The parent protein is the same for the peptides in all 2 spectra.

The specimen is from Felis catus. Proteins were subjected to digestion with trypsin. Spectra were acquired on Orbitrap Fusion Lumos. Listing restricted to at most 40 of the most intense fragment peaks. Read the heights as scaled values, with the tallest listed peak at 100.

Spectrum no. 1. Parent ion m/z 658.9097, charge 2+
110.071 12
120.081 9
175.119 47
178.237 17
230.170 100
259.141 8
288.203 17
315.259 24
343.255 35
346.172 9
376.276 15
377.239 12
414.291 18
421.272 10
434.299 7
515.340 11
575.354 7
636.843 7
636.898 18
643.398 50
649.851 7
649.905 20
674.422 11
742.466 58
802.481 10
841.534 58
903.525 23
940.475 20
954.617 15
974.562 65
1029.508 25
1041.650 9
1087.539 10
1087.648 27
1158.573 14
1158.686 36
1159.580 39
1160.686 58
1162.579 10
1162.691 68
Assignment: [TMT6plex]-LATQVVISTR, 99%
Identified fragments: 175.119 is y1, 230.170 is cleaved tag, 259.141 is y2-NH3, 315.259 is a1, 343.255 is b1, 346.172 is y3-NH3, 414.291 is b2, 515.340 is b3, 575.354 is y5, 643.398 is b4, 649.905 is precursor-H2O++, 674.422 is y6, 742.466 is b5, 802.481 is y7, 841.534 is b6, 903.525 is y8, 954.617 is b7, 974.562 is y9, 1041.650 is b8

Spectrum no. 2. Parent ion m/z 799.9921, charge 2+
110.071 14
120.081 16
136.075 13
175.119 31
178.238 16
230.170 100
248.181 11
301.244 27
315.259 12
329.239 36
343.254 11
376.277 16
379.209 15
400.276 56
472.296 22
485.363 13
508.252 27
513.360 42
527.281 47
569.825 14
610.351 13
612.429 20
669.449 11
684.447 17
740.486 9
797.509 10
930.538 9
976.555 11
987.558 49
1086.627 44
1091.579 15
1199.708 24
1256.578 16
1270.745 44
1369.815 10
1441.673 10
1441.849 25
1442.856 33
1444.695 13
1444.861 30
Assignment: [TMT6plex]-VAIVGAGVSGLASIR, 99%
Identified fragments: 175.119 is y1, 230.170 is cleaved tag, 301.244 is a1, 329.239 is b1, 400.276 is b2, 485.363 is a3, 513.360 is b3, 612.429 is b4, 669.449 is b5, 740.486 is b6, 797.509 is b7, 930.538 is y10, 987.558 is y11, 1086.627 is y12, 1199.708 is y13, 1270.745 is y14

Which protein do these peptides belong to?
Flavin-containing monooxygenase (LOC101086441, A0ABI7WA93).

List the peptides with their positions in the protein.
VAIVGAGVSGLASIR (5-19), LATQVVISTR (206-215).

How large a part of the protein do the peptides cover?
In residues: 25 of 532, or 5%.